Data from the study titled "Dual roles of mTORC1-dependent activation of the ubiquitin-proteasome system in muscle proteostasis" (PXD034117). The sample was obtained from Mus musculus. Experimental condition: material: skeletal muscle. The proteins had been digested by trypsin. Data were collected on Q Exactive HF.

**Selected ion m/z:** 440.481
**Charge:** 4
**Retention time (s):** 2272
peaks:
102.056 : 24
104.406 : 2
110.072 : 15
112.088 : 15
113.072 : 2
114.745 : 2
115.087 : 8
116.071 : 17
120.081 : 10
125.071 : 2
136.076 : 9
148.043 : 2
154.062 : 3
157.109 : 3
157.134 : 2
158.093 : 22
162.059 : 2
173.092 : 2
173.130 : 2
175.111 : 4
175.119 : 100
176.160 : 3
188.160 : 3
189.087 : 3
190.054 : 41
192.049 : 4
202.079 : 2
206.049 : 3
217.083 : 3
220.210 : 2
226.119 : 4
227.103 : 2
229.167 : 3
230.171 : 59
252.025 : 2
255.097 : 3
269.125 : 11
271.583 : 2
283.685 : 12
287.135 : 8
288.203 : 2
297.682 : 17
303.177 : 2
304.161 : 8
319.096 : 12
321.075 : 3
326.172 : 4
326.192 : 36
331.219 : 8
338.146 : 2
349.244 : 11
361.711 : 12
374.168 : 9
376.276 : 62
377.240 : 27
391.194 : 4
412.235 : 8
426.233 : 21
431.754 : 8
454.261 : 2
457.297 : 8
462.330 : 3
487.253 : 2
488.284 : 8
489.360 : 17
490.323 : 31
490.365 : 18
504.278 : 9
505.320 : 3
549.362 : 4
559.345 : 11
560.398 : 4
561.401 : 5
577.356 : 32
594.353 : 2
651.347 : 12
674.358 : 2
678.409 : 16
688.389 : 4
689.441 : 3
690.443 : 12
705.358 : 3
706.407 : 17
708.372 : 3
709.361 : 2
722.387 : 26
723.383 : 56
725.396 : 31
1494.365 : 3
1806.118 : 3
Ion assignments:
175.119 → y1
304.161 → y2
488.284 → y4
457.297 → b3
594.353 → b4
297.682 → b4^2
326.192 → b5^2
361.711 → b6^2
426.233 → b7^2
157.109 → y1-H2O
158.093 → y1-NH3
287.135 → y2-NH3
102.056 → immonium E
110.072 → immonium H
112.088 → immonium R-NH3
136.076 → immonium Y
230.171 → cleaved tag
Proposed peptides:
* (+229.16)-IGGHGAEYGAEALER [99%]
Mods: a TMT 6/10/11-plex tag on the N-terminus
Elemental formula: C73[13C]4H120N21[15N]O25
Calculated mass: 1757.8900 Da
Explained intensity: 36%
Cleavages seen: 8 of 14
Observed mass: 1757.895 Da
Order taken from the database: I1-G3, Y8-E11, A12-L13